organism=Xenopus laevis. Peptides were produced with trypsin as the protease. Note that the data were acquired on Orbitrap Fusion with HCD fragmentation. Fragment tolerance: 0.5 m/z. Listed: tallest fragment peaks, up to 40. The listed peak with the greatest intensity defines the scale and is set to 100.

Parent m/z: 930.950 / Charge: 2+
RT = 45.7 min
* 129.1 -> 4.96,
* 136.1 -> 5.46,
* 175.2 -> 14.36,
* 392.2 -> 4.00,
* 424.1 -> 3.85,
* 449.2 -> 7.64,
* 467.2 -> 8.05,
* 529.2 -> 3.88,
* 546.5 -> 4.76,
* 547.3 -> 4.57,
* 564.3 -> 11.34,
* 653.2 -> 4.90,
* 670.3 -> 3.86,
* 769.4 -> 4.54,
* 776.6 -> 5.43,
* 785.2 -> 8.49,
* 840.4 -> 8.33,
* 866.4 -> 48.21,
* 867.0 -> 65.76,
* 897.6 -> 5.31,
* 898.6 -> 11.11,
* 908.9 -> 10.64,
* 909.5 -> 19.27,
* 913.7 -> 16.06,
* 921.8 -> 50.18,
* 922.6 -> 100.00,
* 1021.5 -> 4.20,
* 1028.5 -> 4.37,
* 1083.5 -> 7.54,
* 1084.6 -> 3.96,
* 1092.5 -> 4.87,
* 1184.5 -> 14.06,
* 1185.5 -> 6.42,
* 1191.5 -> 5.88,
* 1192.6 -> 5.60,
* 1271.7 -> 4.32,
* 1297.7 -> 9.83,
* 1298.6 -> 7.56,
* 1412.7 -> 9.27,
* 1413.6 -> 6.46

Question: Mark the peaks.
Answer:
136.1,immonium Y
175.2,y1
424.1,y3-NH3
449.2,b3
564.3,b4
653.2,y5-NH3
670.3,y5
769.4,y6
785.2,y14^2+
840.4,y7
866.4,y15^2+
921.8,prec-H2O^2+
1021.5,b9
1083.5,y10
1084.6,y10 iso1
1092.5,b10
1184.5,y11
1185.5,y11 iso1
1191.5,b11
1297.7,y12
1298.6,y12 iso1
1412.7,y13
1413.6,y13 iso1

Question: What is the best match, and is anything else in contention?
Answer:
1) EYRDLTTAAAVTQCYR (99%)